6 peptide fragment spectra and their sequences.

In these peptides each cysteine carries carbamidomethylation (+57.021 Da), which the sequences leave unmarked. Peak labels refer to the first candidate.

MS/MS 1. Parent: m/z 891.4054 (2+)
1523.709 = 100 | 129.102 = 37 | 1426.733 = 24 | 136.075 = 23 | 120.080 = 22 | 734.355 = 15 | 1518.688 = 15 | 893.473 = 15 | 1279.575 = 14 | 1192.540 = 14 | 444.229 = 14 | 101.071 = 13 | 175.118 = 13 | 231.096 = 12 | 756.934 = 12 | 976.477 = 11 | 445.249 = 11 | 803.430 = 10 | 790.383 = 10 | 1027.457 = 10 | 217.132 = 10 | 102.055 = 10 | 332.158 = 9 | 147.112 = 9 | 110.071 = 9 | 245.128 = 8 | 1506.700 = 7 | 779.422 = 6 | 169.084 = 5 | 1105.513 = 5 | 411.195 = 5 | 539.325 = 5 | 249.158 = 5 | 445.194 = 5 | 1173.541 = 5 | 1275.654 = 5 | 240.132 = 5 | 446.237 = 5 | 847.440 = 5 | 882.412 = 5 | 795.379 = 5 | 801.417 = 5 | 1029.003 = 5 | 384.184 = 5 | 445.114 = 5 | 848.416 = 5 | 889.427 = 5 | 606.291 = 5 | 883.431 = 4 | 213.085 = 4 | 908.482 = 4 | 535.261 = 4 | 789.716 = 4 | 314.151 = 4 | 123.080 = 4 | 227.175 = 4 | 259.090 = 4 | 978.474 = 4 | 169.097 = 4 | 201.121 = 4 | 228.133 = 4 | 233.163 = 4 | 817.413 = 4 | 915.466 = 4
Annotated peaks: y1 = 175.118, y4 = 535.261, y5 = 606.291, y6 = 734.355, y7 = 847.440, y8 = 976.477, y9 = 1105.513, y10 = 1192.540, y11 = 1279.575, y13 = 1523.709, b2 = 259.090, y13-NH3 = 1506.700, a1 = 102.055, a2 = 231.096, LS internal = 201.121, PF-CO internal = 217.132, PF internal = 245.128, PFS internal = 332.158, immonium Q = 101.071, immonium F = 120.080
Leading candidate: EEPFSSEEIQACLSR
ID confidence: 0.99
Calculated monoisotopic mass: 1780.7938 Da; Precursor mass error: +1.4 ppm; Protein match: DNA replication licensing factor MCM3 (Mcm3, P25206)

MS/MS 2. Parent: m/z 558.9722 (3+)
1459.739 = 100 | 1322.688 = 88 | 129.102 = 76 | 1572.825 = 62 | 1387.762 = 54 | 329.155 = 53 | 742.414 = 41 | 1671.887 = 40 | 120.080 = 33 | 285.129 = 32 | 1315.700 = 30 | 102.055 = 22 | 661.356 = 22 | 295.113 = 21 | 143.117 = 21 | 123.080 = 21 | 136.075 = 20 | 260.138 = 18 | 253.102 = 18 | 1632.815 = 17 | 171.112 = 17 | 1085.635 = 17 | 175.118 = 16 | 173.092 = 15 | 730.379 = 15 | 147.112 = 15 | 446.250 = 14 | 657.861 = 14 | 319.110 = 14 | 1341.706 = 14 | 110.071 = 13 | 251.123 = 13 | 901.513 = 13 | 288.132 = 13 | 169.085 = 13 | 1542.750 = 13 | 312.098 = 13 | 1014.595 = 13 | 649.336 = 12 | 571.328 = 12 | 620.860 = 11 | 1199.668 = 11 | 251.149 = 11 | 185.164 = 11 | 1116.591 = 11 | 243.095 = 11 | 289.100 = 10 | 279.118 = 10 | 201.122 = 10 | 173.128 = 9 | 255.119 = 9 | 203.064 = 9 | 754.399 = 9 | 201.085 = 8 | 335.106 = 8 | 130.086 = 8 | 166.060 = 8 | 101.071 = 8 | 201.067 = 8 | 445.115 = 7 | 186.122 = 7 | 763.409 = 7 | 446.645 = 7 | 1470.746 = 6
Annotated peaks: y1 = 175.118, y7 = 742.414, y11²⁺ = 571.328, y13 = 1387.762, b2 = 288.132, a2 = 260.138
Leading candidate: TWM(+15.99)VGTKLPNSVLGR
ID confidence: 0.90
Calculated monoisotopic mass: 1673.8923 Da; Precursor mass error: +1.5 ppm

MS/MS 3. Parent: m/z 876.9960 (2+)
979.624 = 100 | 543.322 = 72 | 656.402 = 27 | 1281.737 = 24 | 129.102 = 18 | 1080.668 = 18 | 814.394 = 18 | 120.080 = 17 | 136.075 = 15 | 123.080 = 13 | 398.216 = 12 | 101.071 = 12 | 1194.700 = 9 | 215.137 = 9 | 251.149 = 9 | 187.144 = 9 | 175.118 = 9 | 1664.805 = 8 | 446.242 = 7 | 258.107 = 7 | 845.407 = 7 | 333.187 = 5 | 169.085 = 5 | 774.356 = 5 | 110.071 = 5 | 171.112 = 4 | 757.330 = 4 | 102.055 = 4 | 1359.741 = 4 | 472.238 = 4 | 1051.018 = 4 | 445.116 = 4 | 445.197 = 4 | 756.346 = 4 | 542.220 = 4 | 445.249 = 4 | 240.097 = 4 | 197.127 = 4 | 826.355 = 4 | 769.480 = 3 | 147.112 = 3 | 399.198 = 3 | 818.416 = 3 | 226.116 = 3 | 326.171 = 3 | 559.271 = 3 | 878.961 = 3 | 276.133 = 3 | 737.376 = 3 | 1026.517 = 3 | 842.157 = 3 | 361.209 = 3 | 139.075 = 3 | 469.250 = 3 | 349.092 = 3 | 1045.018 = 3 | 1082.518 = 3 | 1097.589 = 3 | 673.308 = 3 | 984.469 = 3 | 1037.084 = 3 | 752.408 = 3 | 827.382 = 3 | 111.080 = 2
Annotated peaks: y1 = 175.118, y3 = 333.187, y5 = 543.322, y6 = 656.402, y7 = 769.480, y9 = 979.624, y10 = 1080.668, y11 = 1194.700, y12 = 1281.737, b2 = 215.137, b4 = 472.238, b5 = 559.271, b6 = 673.308, b7 = 774.356, b10 = 1097.589, b2-H2O = 197.127, b3-H2O = 326.171, b7-H2O = 756.346, b7-NH3 = 757.330, a2 = 187.144, EQ-H2O internal = 240.097, EQ internal = 258.107, immonium Q = 101.071, immonium E = 102.055
Leading candidate: LTEQSNTPLLLPLSAR
ID confidence: 0.99
Calculated monoisotopic mass: 1751.9781 Da; Precursor mass error: -0.4 ppm; Protein match: Isoform ZAKbeta of Mitogen-activated protein kinase kinase kinase 20 (Map3k20, Q9ESL4-2)

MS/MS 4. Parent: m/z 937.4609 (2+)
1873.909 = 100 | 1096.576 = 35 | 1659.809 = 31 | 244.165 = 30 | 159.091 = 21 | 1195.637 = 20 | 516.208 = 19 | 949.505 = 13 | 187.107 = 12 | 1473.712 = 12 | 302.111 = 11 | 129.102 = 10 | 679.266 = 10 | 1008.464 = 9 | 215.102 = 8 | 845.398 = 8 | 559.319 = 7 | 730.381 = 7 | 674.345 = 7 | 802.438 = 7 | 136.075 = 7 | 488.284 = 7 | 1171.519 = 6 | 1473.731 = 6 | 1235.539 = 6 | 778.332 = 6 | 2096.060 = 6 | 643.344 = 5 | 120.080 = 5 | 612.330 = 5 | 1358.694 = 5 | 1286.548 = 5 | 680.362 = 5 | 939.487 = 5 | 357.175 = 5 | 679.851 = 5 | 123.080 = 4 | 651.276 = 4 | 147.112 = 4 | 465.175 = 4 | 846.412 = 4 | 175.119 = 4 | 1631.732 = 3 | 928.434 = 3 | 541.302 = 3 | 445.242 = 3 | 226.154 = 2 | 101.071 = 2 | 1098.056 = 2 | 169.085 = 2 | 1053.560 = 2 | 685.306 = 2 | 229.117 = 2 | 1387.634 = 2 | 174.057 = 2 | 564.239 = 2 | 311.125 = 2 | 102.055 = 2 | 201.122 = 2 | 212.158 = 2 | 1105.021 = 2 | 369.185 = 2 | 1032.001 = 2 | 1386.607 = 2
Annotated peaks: y1 = 147.112, y2 = 244.165, y4 = 488.284, y5 = 559.319, y6 = 674.345, y7 = 802.438, y8 = 949.505, y9 = 1096.576, y10 = 1195.637, y11 = 1358.694, y11²⁺ = 679.851, y12 = 1473.731, y13 = 1659.809, b2 = 215.102, b4 = 516.208, b5 = 679.266, b6 = 778.332, b11 = 1386.607, y1-H2O = 129.102, y2-H2O = 226.154, b11-NH3²⁺ = 685.306, a2 = 187.107, a5 = 651.276, p = 1873.909, WD internal = 302.111, WDY internal = 465.175, VWDY internal = 564.239, immonium F = 120.080, immonium Y = 136.075, immonium W = 159.091
Leading candidate: DVWDYVFFKDAPFPK
ID confidence: 0.99
Calculated monoisotopic mass: 1872.9087 Da; Precursor mass error: -0.8 ppm; Protein match: Leucine--tRNA ligase, cytoplasmic (Lars1, Q8BMJ2)

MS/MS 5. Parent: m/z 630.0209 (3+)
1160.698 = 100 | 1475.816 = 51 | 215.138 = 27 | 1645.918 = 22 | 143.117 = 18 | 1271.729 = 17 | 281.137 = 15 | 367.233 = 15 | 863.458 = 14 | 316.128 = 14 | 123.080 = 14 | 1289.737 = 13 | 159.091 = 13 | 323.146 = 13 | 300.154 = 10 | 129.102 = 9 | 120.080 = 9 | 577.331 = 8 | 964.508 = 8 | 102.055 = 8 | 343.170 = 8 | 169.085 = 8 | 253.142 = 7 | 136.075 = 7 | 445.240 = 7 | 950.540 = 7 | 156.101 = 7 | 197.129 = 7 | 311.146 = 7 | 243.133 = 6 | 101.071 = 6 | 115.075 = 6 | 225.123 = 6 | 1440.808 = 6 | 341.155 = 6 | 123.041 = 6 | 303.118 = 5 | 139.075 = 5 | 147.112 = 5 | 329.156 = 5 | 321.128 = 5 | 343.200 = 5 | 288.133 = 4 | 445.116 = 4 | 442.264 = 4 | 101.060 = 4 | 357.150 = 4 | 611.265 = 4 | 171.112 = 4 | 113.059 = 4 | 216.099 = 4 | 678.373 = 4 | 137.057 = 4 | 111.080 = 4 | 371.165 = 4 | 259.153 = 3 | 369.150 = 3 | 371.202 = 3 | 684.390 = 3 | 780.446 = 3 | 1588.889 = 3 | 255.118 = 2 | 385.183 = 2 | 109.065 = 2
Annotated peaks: y1 = 147.112, y10 = 1160.698, y11 = 1289.737, y12 = 1475.816, y13 = 1588.889, y14 = 1645.918, b2 = 243.133, b3 = 300.154, y1-H2O = 129.102, y11-H2O = 1271.729, b2-H2O = 225.123, a1 = 102.055, a2 = 215.138, LG-CO internal = 143.117, LG internal = 171.112, WE-CO internal = 288.133, WE internal = 316.128, immonium Q = 101.071, immonium Y = 136.075, immonium W = 159.091
Leading candidate: ELGIWEPLAVKLQTYK
ID confidence: 0.90
Calculated monoisotopic mass: 1887.0506 Da; Precursor mass error: -5.1 ppm

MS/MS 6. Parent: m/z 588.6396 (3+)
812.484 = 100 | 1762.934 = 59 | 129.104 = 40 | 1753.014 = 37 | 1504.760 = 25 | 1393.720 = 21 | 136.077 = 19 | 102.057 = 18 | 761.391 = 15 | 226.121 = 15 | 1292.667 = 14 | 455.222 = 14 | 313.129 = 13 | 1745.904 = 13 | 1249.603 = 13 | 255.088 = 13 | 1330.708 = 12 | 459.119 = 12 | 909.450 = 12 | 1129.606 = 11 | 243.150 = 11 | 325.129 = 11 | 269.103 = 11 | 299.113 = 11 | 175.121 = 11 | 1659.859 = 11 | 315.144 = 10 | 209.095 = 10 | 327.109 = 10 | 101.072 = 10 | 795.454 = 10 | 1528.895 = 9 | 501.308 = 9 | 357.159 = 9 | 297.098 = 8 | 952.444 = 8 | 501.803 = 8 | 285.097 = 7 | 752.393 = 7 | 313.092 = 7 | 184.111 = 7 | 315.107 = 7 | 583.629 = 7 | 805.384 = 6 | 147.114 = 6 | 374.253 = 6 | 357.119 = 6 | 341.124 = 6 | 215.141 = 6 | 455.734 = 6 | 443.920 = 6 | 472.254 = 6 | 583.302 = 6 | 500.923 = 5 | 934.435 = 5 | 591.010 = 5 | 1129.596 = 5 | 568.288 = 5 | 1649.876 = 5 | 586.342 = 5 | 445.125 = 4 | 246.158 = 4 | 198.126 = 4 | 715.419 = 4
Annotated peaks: y1 = 175.121, y2 = 246.158, y3 = 374.253, y6 = 715.419, y7 = 812.484, y10 = 1129.596, y11 = 1292.667, y12 = 1393.720, y13²⁺ = 761.391, y14 = 1649.876, b2 = 243.150, b4 = 472.254, b8 = 952.444, y7-NH3 = 795.454, y13-NH3 = 1504.760, y13-H2O²⁺ = 752.393, b2-NH3 = 226.121, b4-NH3 = 455.222, b7-H2O = 805.384, b8-H2O = 934.435, immonium Q = 101.072, immonium E = 102.057, immonium Y = 136.077
Leading candidate: NKQTYSTEPNNLKAR
ID confidence: 0.99
Calculated monoisotopic mass: 1762.8962 Da; Precursor mass error: +0.4 ppm

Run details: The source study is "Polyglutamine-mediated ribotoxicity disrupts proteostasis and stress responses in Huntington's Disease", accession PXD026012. The study's record names Homo sapiens and Mus musculus. Polysome or detergent-resistant aggregate proteins precipitated with methanol-chloroform, reduced, alkylated and trypsin digested in urea. Peptides were separated by nanoLC on a C18 EASY-Spray column and analysed by data-dependent MS/MS on a Q Exactive Plus or Orbitrap Elite. Proteins were proteolysed with trypsin. The software merged each recognised isotope cluster into one peak at charge 1.